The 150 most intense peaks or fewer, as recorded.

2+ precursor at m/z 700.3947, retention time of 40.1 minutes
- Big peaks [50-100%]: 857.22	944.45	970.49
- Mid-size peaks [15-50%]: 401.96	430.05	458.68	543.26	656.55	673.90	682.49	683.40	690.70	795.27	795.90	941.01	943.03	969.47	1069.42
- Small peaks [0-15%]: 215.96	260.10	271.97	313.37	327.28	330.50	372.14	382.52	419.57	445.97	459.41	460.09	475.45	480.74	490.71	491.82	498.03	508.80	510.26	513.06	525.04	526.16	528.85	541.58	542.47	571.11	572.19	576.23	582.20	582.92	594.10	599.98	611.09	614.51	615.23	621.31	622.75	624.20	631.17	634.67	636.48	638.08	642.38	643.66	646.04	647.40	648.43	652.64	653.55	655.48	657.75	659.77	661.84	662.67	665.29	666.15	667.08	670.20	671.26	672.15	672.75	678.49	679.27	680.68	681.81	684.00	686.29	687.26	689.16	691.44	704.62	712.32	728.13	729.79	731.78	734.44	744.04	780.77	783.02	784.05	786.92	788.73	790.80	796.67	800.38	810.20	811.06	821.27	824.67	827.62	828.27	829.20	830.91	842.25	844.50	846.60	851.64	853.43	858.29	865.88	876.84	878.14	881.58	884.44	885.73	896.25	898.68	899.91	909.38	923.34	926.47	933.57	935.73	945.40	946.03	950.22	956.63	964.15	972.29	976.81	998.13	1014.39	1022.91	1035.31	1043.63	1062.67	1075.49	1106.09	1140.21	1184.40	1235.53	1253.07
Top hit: NTDVIGVELGAALK
Probability correct: 99%
Also possible: none in contention
Formula: C61H106N16O21
Precursor error: +2.1 ppm
Share of listed intensity explained: 25%
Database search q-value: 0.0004
Taxon: Trichococcus patagoniensis
Fragment annotation: 260.10 [y2+], 572.19 [y6+], 800.38 [y8+], 857.22 [y9+], 970.49 [y10+], 1184.40 [y12+], 215.96 [b2+], 430.05 [b4+], 543.26 [b5+], 828.27 [b8+], 525.04 [b5-H2O+], 582.20 [b6-H2O+], 810.20 [b8-H2O+], 923.34 [b9-H2O+], 1235.53 [b13-H2O+], 401.96 [y4+ or a4+], 1069.42 [b11+ or y11+], 691.44 [precursor-H2O++], 811.06 [b8-H2O+ isotope], 829.20 [b8+ isotope], 858.29 [y9+ isotope]

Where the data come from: Sample organism: Trichococcus patagoniensis. Recorded for this sample: strain: DSM 18806T; material: cells; treatment: growth at 30 °C; extract: French press lysate, in-gel tryptic digest; fraction: gel slice c. Digest: trypsin. Fragment spectra were generated by CID and measured on LTQ Orbitrap. Fragment tolerance: 0.5 m/z.